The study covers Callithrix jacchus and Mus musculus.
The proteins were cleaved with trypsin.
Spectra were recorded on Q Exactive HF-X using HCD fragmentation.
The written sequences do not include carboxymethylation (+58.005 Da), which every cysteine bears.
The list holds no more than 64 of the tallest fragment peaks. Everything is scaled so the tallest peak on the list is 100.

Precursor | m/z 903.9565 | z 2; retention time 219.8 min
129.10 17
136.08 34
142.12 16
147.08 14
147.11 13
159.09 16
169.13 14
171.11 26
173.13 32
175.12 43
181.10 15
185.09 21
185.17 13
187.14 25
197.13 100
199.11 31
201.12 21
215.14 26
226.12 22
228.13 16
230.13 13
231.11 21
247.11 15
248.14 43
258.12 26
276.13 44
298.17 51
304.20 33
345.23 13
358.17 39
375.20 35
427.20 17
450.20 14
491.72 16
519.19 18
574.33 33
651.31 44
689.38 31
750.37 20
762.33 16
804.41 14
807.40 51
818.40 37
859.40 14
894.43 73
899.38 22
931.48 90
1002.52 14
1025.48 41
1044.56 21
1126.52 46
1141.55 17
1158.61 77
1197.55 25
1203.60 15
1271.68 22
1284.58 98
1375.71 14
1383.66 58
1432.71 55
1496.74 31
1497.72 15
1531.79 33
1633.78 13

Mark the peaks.
175.12 y1 +R | 345.23 y3 +AV | 574.33 y5 +TQ | 818.40 y7 +ED | 931.48 y8 +L | 1044.56 y9 +I | 1158.61 y10 +N | 1271.68 y11 +I | 1432.71 y12 +C | 1531.79 y13 +V | 276.13 b2 +QF | 375.20 b3 +V | 258.12 b2-H2O | 358.17 b3-NH3 | 519.19 b4-NH3 | 859.40 b7-NH3 | 248.14 a2

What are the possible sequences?
- QFVCINILEDTQAVR [almost certain]

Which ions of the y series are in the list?
y1, y3, y5, y7, y8, y9, y10, y11, y12 and y13.

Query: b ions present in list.
b2 and b3.

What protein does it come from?
WD repeat domain 47 (WDR47, A0A5K1V352, Callithrix jacchus), residues 641 to 655.